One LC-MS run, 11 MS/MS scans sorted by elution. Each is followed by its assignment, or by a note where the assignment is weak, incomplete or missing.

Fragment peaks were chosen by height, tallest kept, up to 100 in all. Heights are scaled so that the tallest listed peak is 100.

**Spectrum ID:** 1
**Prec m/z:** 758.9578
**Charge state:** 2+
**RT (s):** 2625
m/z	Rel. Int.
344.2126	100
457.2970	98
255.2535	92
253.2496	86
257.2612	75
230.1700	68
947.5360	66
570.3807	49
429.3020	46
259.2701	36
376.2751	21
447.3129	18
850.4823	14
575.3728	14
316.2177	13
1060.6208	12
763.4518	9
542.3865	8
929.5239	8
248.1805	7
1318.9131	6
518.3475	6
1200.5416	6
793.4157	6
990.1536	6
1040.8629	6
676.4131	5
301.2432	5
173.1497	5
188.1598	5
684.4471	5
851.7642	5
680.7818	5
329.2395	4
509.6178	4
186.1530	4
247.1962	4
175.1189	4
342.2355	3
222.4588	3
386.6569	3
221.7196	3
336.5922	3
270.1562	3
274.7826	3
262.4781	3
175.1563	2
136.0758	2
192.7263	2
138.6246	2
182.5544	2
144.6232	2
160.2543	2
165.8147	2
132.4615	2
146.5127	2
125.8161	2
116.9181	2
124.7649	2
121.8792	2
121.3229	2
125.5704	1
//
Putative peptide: [TMT6plex]-NIIPSSTGAAK[TMT6plex] - high
Matched peaks: y(1) +K[TMT6plex] at 376.2751, y(2) +A at 447.3129, y(3) +A at 518.3475, y(4) +G at 575.3728, y(5) +T at 676.4131, y(6) +S at 763.4518, y(7) +S at 850.4823, y(8) +P at 947.5360, y(9) +I at 1060.6208, b(1) +[TMT6plex]-N at 344.2126, b(2) +I at 457.2970, b(3) +I at 570.3807, y(8)-H2O at 929.5239, a(1) at 316.2177, a(2) at 429.3020, a(3) at 542.3865, whole tag at 230.1700

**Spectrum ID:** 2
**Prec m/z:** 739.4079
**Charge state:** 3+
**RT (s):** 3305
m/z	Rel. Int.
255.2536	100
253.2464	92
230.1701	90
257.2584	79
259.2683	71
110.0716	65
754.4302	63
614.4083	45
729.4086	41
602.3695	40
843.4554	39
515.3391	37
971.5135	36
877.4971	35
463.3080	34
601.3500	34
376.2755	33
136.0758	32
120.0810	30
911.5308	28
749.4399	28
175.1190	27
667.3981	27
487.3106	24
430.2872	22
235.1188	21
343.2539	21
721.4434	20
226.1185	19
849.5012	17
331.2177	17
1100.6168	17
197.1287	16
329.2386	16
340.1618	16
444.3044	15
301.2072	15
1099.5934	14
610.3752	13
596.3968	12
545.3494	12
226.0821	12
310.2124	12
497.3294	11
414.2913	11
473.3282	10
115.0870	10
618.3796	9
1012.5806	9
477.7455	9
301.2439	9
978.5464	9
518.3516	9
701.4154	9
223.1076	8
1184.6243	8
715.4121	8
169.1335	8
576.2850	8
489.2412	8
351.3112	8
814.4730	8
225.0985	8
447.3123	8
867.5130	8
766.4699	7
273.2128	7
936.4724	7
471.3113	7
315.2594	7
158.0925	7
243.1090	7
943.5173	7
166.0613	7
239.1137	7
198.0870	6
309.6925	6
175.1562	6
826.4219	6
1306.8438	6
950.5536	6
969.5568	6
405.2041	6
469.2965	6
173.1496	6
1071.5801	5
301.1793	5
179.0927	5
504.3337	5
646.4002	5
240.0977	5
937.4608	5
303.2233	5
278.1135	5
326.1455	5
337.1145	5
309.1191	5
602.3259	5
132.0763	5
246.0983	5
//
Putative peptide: [TMT6plex]-TITGFQTHSTPVLLAAGDR with an M+2 precursor - high
Matched peaks: y(1) +R at 175.1190, y(5) at 489.2412, y(6) +L at 602.3259, y(7) +L at 715.4121, y(8) +V at 814.4730, y(9) +P at 911.5308, y(10) +T at 1012.5806, b(1) +[TMT6plex]-T at 331.2177, b(2) +I at 444.3044, b(3) +T at 545.3494, b(4) +G at 602.3695, b(5) +F at 749.4399, b(6) +Q at 877.4971, b(7) +T at 978.5464, y(1)-NH3 at 158.0925, b(9)-H2O at 1184.6243, a(1) at 303.2233, a(5) at 721.4434, a(6) at 849.5012, a(7) at 950.5536, int PVL at 310.2124, int THS at 326.1455, Imm-H at 110.0716, Imm-F at 120.0810, whole tag at 230.1701

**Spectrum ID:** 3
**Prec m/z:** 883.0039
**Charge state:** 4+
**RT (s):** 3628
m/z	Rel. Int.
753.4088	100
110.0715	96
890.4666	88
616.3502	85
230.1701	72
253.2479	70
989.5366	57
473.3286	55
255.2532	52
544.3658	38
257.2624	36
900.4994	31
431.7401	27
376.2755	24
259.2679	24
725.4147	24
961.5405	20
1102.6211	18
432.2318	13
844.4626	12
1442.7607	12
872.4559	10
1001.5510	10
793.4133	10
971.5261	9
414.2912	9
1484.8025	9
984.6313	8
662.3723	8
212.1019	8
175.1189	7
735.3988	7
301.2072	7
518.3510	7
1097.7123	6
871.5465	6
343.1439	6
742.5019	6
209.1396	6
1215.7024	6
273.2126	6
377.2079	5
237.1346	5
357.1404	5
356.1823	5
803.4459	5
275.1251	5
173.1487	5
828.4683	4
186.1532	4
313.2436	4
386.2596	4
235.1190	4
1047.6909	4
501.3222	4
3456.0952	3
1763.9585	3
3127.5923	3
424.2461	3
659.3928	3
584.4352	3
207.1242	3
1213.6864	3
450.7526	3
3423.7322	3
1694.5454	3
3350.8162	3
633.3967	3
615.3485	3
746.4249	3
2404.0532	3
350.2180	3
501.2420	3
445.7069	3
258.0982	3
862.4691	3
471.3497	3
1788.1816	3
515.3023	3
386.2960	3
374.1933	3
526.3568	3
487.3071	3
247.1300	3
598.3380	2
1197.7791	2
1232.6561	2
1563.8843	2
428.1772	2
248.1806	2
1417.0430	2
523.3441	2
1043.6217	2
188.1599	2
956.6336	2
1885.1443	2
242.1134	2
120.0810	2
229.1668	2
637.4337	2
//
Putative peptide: [TMT6plex]-ALSDHHVILEGTLLK[TMT6plex]PNMVTPGSDAPK[TMT6plex] with an M+1 precursor - high
Matched peaks: y(1) +K[TMT6plex] at 376.2755, y(2) +P at 473.3286, y(3) +A at 544.3658, y(4) +D at 659.3928, y(5) +S at 746.4249, y(6) +G at 803.4459, y(7) +P at 900.4994, y(7)^2 at 450.7526, y(8) +T at 1001.5510, y(12) at 1442.7607, y(19)^2 at 1213.6864, b(1) +[TMT6plex]-A at 301.2072, b(2) +L at 414.2912, b(3) +S at 501.3222, b(4) +D at 616.3502, b(5) +H at 753.4088, b(5)^2 at 377.2079, b(6) +H at 890.4666, b(7) +V at 989.5366, b(8) +I at 1102.6211, b(9) +L at 1215.7024, b(15)^2 at 1043.6217, y(3)-H2O at 526.3568, b(4)-H2O at 598.3380, b(5)-H2O at 735.3988, b(6)-H2O at 872.4559, b(7)-H2O at 971.5261, b(12)-H2O at 1484.8025, a(1) at 273.2126, a(2) at 386.2960, a(5) at 725.4147, a(6) at 862.4691, a(7) at 961.5405, int HV-CO at 209.1396, int PN at 212.1019, int HV at 237.1346, int PGS at 242.1134, int HH-CO at 247.1300, int HH at 275.1251, int PNM at 343.1439, int HVI at 350.2180, int PGSD at 357.1404, int HHV at 374.1933, int PGSDA at 428.1772, int LK[TMT6plex] at 471.3497, int LLK[TMT6plex] at 584.4352, Imm-H at 110.0715, whole tag at 230.1701

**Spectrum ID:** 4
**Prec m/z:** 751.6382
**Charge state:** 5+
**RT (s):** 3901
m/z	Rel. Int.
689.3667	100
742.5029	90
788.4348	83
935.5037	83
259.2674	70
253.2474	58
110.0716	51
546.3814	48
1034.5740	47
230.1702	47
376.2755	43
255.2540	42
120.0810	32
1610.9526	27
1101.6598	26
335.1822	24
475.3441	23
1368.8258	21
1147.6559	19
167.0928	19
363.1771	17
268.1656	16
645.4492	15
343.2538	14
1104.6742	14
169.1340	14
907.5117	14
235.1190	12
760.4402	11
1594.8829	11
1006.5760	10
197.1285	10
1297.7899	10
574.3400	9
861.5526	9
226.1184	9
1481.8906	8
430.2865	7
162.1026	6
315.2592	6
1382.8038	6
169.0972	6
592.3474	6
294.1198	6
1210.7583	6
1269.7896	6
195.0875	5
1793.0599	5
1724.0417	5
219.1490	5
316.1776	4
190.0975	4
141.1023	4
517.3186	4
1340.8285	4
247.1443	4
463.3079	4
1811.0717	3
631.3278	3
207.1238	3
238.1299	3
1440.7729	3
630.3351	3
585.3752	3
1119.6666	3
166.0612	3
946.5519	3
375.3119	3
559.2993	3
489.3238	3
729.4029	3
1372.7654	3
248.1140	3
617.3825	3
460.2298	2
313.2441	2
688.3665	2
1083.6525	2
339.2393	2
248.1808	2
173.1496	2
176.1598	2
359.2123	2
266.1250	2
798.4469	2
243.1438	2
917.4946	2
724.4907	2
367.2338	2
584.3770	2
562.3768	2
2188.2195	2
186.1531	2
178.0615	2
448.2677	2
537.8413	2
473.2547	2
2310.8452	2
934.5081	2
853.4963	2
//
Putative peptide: [TMT6plex]-ENGTLK[TMT6plex]PVAIELSLPHPDGDK[TMT6plex]SGFVSK[TMT6plex] with an M+2 precursor - high
Matched peaks: y(1) +K[TMT6plex] at 376.2755, y(2) +S at 463.3079, y(3) +V at 562.3768, y(6) +SGF at 853.4963, y(7) +K[TMT6plex] at 1210.7583, y(9) +GD at 1382.8038, y(11) +PD at 1594.8829, b(1) +[TMT6plex]-E at 359.2123, b(2) +N at 473.2547, b(4) +GT at 631.3278, b(6) +LK[TMT6plex] at 1101.6598, b(8) +PV at 1297.7899, b(9) +A at 1368.8258, b(11) +IE at 1610.9526, b(12) +L at 1724.0417, b(13) +S at 1811.0717, b(6)-H2O at 1083.6525, b(13)-H2O at 1793.0599, a(8) at 1269.7896, a(9) at 1340.8285, int PVA at 268.1656, Imm-H at 110.0716, Imm-F at 120.0810, whole tag at 230.1702

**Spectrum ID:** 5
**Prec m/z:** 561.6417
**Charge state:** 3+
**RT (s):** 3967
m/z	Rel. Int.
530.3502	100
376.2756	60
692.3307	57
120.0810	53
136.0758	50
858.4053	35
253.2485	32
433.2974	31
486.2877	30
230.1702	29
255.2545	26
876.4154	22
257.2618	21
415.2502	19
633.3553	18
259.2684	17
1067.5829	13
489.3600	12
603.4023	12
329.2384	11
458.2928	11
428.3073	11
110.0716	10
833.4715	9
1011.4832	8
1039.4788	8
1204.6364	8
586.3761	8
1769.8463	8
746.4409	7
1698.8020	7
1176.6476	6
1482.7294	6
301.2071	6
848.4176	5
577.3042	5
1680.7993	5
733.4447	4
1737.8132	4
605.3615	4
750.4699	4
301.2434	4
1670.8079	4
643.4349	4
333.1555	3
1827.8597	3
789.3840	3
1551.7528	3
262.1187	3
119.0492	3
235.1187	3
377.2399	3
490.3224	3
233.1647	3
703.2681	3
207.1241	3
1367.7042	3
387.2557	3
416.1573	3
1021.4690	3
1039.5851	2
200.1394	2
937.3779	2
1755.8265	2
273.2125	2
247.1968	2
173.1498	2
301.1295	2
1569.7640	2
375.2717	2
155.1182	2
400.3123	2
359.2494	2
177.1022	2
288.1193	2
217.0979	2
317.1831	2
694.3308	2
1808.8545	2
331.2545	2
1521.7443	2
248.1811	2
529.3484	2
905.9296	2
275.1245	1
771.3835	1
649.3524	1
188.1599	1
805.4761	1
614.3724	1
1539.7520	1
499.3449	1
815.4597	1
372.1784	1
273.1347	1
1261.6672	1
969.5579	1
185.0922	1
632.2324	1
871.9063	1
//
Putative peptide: [+229.1629]-VVC[+45.9877]DPSYLPGK[+229.1629] with an M+1 precursor - fairly high
Matched peaks: y(1) +K[+229.1629] at 376.2756, y(2) +G at 433.2974, y(3) +P at 530.3502, y(4) +L at 643.4349, b(1) +[+229.1629]-V at 329.2384, b(2) +V at 428.3073, b(3) +C[+45.9877] at 577.3042, b(4) +D at 692.3307, b(5) +P at 789.3840, b(6) +S at 876.4154, b(7) +Y at 1039.4788, y(1)-NH3 at 359.2494, b(6)-H2O at 858.4053, b(7)-H2O at 1021.4690, a(1) at 301.2434, a(2) at 400.3123, a(6) at 848.4176, a(7) at 1011.4832, int PS at 185.0922, Imm-Y at 136.0758, whole tag at 230.1702

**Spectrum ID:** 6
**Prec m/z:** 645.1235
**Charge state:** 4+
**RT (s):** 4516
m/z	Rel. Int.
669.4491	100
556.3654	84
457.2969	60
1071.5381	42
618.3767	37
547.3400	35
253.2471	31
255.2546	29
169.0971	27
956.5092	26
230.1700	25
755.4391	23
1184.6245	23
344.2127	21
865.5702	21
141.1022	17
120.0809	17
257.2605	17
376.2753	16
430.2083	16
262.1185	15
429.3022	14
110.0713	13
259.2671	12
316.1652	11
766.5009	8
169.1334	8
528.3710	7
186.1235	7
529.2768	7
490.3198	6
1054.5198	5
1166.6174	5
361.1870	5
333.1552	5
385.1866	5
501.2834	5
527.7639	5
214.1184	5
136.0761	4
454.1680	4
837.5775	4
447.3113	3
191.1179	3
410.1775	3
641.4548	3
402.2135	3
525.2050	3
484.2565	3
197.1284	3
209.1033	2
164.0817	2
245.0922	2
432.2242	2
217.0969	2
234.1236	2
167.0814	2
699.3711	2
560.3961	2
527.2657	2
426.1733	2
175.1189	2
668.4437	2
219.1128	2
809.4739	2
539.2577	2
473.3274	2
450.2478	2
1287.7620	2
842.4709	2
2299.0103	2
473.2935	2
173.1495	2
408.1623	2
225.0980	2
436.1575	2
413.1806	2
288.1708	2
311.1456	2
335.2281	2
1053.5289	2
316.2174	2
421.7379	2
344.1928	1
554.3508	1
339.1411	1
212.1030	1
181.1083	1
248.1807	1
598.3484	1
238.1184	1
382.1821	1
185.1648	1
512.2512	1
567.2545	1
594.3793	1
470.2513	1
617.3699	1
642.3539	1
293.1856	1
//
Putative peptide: [TMT6plex]-NLVLPVPAFNVIN[Deamidated]GGSHAGNK[TMT6plex] - high
Matched peaks: y(1) +K[TMT6plex] at 376.2753, y(2) +N at 490.3198, y(3) +G at 547.3400, y(4) +A at 618.3767, y(5) +H at 755.4391, y(6) +S at 842.4709, y(6)^2 at 421.7379, y(7)^2 +G at 450.2478, y(8) +G at 956.5092, y(9) +N[Deamidated] at 1071.5381, y(10) +I at 1184.6245, y(11)^2 +V at 642.3539, y(12)^2 +N at 699.3711, b(1) +[TMT6plex]-N at 344.2127, b(2) +L at 457.2969, b(3) +V at 556.3654, b(4) +L at 669.4491, b(5) +P at 766.5009, b(6) +V at 865.5702, y(2)-NH3 at 473.2935, y(9)-H2O at 1053.5289, y(9)-NH3 at 1054.5198, y(9)-H2O^2 at 527.2657, y(9)-NH3^2 at 527.7639, y(10)-H2O at 1166.6174, a(1) at 316.2174, a(2) at 429.3022, a(3) at 528.3710, a(4) at 641.4548, a(6) at 837.5775, int PA-CO at 141.1022, int PA at 169.0971, int PV-CO at 169.1334, int HA-CO at 181.1083, int NV-CO at 186.1235, int AF-CO at 191.1179, int PV at 197.1284, int HA at 209.1033, int NV at 214.1184, int AF at 219.1128, int SH at 225.0980, int FN-CO at 234.1236, int FN at 262.1185, int PAF at 316.1652, int AFN at 333.1552, int GGSH at 339.1411, int FNV at 361.1870, int PAFN at 430.2083, int AFNV at 432.2242, int PAFNV at 529.2768, Imm-H at 110.0713, Imm-F at 120.0809, whole tag at 230.1700

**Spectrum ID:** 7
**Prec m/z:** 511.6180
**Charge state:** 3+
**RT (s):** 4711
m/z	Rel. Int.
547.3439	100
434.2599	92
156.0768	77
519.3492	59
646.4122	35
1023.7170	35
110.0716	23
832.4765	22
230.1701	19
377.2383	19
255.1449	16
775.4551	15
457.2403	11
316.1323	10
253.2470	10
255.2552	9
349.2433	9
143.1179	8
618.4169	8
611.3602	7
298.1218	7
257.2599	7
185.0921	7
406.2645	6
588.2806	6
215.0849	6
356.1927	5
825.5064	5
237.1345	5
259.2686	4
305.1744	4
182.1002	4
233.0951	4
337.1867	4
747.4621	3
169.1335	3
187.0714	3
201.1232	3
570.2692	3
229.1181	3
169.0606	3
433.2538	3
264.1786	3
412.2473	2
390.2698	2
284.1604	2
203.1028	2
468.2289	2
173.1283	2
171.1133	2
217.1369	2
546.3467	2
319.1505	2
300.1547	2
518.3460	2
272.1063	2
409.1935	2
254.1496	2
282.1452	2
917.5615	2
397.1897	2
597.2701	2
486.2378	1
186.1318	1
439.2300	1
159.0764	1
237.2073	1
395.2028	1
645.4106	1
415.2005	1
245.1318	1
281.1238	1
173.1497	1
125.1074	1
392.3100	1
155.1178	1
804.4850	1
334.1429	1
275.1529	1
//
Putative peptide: [TMT6plex]-FGIVEGLMTTVH - high
Matched peaks: y(1) +H at 156.0768, y(2) +V at 255.1449, y(3) +T at 356.1927, y(4) +T at 457.2403, y(5) +M at 588.2806, b(1) +[TMT6plex]-F at 377.2383, b(2) +G at 434.2599, b(3) +I at 547.3439, b(4) +V at 646.4122, b(5) +E at 775.4551, b(6) +G at 832.4765, y(2)-H2O at 237.1345, y(4)-H2O at 439.2300, y(5)-H2O at 570.2692, a(1) at 349.2433, a(2) at 406.2645, a(3) at 519.3492, a(4) at 618.4169, a(5) at 747.4621, a(6) at 804.4850, int GI-CO at 143.1179, int EG-CO at 159.0764, int EG-H2O at 169.0606, int GI at 171.1133, int TV-CO at 173.1283, int TT-H2O at 185.0921, int EG at 187.0714, int TV at 201.1232, int TT at 203.1028, int MT-H2O at 215.0849, int LM-CO at 217.1369, int VE at 229.1181, int MT at 233.0951, int LM at 245.1318, int EGL-H2O at 282.1452, int EGL at 300.1547, int MTT-H2O at 316.1323, int MTT at 334.1429, Imm-H at 110.0716, whole tag at 230.1701

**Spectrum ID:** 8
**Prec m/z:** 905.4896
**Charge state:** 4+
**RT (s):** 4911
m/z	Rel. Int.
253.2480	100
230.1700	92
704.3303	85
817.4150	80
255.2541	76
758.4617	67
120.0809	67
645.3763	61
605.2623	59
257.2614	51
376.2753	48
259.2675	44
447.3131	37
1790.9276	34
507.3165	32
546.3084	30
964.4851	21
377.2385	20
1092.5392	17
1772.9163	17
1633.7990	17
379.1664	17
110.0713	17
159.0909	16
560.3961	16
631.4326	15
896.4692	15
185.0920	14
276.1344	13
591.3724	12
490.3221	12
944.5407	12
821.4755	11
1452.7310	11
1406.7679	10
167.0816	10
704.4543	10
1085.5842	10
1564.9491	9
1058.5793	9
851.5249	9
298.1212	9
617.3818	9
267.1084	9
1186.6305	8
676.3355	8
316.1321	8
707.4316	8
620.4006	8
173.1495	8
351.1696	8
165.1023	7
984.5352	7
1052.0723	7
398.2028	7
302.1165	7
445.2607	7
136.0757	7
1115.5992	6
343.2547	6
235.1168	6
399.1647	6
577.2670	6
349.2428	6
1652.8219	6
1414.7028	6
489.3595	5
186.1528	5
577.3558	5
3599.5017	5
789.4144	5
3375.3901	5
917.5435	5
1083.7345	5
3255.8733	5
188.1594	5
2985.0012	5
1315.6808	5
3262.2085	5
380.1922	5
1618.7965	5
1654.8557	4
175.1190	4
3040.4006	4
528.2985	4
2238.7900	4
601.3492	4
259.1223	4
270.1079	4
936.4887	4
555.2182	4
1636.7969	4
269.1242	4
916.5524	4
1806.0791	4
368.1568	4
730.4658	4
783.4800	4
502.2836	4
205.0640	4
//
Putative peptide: [TMT6plex]-SQTVIWNGPM[Oxidation]GVFEFDK[TMT6plex]FAAGTEAIAK[TMT6plex] with an M+1 precursor - medium / [TMT6plex]-SQTVIWNGP[Oxidation]MGVFEFDK[TMT6plex]FAAGTEAIAK[TMT6plex] with an M+1 precursor - very low
Matched peaks under the best match: y(1) +K[TMT6plex] at 376.2753, y(2) +A at 447.3131, y(3) +I at 560.3961, y(4) +A at 631.4326, y(11) at 1564.9491, y(15)^2 at 1052.0723, b(2) +[TMT6plex]-SQ at 445.2607, b(3) +T at 546.3084, b(4) +V at 645.3763, b(5) +I at 758.4617, b(6) +W at 944.5407, b(7) +N at 1058.5793, b(8) +G at 1115.5992, b(3)-H2O at 528.2985, a(4) at 617.3818, a(5) at 730.4658, int NGP at 269.1242, int GPM[Oxidation] at 302.1165, Imm-F at 120.0809, Imm-W at 159.0909, whole tag at 230.1700

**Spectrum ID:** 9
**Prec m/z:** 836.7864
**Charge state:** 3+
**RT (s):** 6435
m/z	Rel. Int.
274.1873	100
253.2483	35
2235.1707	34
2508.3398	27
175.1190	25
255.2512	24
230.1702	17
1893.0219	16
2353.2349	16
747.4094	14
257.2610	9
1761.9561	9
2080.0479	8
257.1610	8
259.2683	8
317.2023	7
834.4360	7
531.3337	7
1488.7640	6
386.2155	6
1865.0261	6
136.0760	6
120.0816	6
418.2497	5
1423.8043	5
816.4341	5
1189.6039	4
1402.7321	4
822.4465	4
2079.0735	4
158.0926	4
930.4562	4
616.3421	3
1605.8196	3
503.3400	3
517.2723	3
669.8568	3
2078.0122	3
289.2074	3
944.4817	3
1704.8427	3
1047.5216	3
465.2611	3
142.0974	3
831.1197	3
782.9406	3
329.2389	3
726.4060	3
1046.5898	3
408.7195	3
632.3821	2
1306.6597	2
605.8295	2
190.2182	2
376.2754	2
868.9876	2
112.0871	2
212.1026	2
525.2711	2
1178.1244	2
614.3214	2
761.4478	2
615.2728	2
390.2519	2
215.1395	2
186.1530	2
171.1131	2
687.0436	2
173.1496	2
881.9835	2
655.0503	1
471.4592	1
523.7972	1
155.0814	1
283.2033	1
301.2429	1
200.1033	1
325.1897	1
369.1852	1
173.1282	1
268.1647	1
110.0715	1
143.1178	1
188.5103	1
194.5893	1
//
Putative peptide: [TMT6plex]-STLTDSLVAAAGIIAQEVAGDVR with a sodium ion in place of a proton (+21.982 Da); the site is not settled - fairly high
Matched peaks: y(1) +R at 175.1190, y(2) +V at 274.1873, y(5) +AGD at 517.2723, y(6) +V at 616.3421, y(18) at 1761.9561, b(1) +[TMT6plex]-S at 317.2023, b(2) +T at 418.2497, b(3) +L at 531.3337, b(4) +T at 632.3821, b(5) +D at 747.4094, b(6) +S at 834.4360, b(8) +LV at 1046.5898, b(17) at 1893.0219, b(21) at 2235.1707, y(1)-NH3 at 158.0926, y(2)-NH3 at 257.1610, b(6)-H2O at 816.4341, a(1) at 289.2074, a(2) at 390.2519, a(3) at 503.3400, a(17) at 1865.0261, prec-NH3^3 at 831.1197, prec at 2508.3398, int VA-CO at 143.1178, int VA at 171.1131, int AQ at 200.1033, int TL at 215.1395, Imm-R-NH3 at 112.0871, whole tag at 230.1702

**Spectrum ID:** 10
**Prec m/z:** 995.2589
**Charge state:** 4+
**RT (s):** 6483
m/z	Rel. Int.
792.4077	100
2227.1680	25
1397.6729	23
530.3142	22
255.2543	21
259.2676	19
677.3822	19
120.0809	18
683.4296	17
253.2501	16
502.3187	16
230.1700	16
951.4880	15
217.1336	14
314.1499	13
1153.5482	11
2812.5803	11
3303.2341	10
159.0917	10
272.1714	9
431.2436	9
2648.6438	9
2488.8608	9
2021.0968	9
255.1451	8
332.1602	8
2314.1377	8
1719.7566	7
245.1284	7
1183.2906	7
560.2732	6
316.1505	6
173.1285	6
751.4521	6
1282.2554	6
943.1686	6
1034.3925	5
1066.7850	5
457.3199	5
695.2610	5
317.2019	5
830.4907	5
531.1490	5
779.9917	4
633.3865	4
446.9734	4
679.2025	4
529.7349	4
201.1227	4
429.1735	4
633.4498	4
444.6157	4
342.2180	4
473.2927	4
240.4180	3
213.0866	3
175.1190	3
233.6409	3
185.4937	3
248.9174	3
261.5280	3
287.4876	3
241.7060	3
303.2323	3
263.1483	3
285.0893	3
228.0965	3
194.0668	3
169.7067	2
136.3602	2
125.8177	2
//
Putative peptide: [TMT6plex]-SNVFDPFSLDVWDPLK[TMT6plex]DFPFSN[Deamidated]SSLSASFPR - fairly high
Matched peaks: y(1) +R at 175.1190, y(2) +P at 272.1714, y(9) at 951.4880, y(11) +SN[Deamidated] at 1153.5482, y(13) +PF at 1397.6729, y(18) at 2227.1680, b(1) +[TMT6plex]-S at 317.2019, b(2) +N at 431.2436, b(3) +V at 530.3142, b(4) +F at 677.3822, b(5) +D at 792.4077, y(2)-NH3 at 255.1451, y(4)-NH3^2 at 245.1284, a(3) at 502.3187, int SL-CO at 173.1285, int SL at 201.1227, int DP at 213.0866, int PFS-H2O at 314.1499, int SLD at 316.1505, int PFS at 332.1602, int K[TMT6plex]D at 473.2927, int PFSLD at 560.2732, int DPLK[TMT6plex] at 683.4296, Imm-F at 120.0809, Imm-W at 159.0917, whole tag at 230.1700

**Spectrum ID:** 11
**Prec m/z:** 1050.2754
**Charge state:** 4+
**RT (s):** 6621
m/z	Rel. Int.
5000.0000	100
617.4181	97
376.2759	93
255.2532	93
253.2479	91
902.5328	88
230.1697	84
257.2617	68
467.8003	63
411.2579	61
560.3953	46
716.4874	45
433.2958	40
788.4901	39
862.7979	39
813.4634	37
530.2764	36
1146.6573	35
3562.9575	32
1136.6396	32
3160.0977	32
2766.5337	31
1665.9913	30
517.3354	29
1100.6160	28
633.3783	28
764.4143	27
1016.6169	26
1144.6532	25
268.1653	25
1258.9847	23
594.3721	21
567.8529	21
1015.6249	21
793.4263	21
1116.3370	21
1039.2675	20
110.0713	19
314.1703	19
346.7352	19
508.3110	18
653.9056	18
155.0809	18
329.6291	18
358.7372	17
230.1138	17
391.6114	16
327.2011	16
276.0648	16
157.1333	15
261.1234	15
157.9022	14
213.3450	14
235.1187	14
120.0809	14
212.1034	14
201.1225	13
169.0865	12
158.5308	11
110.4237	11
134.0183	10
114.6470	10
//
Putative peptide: [+229.1629]-FVLAGANIMC[+45.9877]PGLTSPGGVLDEEVGAEC[+45.9877]PVAIMAEGK[+229.1629] with an M+2 precursor - fairly high
Matched peaks: y(1) +K[+229.1629] at 376.2759, y(2) +G at 433.2958, y(4) +AE at 633.3783, y(5) +M at 764.4143, y(9) at 1144.6532, b(6) at 788.4901, b(7) +N at 902.5328, b(8) +I at 1015.6249, b(9) +M at 1146.6573, int PGG at 212.1034, int PGL at 268.1653, int GGVL at 327.2011, Imm-F at 120.0809, whole tag at 230.1697

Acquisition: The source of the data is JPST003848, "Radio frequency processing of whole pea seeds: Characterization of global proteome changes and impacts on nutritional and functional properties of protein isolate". Species: Lathyrus oleraceus subsp. oleraceus. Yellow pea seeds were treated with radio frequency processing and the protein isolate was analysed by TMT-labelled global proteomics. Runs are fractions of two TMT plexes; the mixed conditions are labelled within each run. Protein isolate from pea seeds, TMT labelling, fractionation into 8 fractions per plex, LC-MS/MS on Q Exactive. The sample: material: seed protein isolate. For digestion, trypsin was used. Data were collected on Q Exactive.